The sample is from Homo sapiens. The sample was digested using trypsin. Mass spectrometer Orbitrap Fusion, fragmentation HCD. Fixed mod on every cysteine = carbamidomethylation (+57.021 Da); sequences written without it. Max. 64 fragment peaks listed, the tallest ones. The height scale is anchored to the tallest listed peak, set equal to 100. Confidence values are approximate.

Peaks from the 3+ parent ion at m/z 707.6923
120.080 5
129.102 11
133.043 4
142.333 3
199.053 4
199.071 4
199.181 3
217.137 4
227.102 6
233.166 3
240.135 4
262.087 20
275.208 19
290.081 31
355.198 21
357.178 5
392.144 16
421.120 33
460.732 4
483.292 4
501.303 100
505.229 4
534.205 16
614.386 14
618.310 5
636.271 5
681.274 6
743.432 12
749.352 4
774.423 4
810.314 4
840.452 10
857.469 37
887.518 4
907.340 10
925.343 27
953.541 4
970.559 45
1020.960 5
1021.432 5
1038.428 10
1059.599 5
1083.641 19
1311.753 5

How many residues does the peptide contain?
The peptide has 17 residues.

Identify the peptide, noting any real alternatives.
- CEMLFEDLLLNEIPEKK [firm]

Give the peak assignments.
275.208	y2 +KK
501.303	y4 +PE
614.386	y5 +I
743.432	y6 +E
857.469	y7 +N
970.559	y8 +L
1083.641	y9 +L
1311.753	y11 +DL
290.081	b2 +CE
421.120	b3 +M
534.205	b4 +L
681.274	b5 +F
810.314	b6 +E
925.343	b7 +D
1038.428	b8 +L
129.102	y1-H2O
483.292	y4-H2O
840.452	y7-NH3
907.340	b7-H2O
133.043	a1
262.087	a2
227.102	int PE
355.198	int PEK
357.178	int LNE
392.144	int FED
505.229	int LFED
120.080	Imm-F

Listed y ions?
y2, y4, y5, y6, y7, y8, y9 and y11.

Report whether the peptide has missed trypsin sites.
The enzyme failed to cut after K16, giving a count of 1.

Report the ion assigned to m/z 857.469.
Peak m/z 857.469 -> y7: the last 7 residues (NEIPEKK), charge 1+.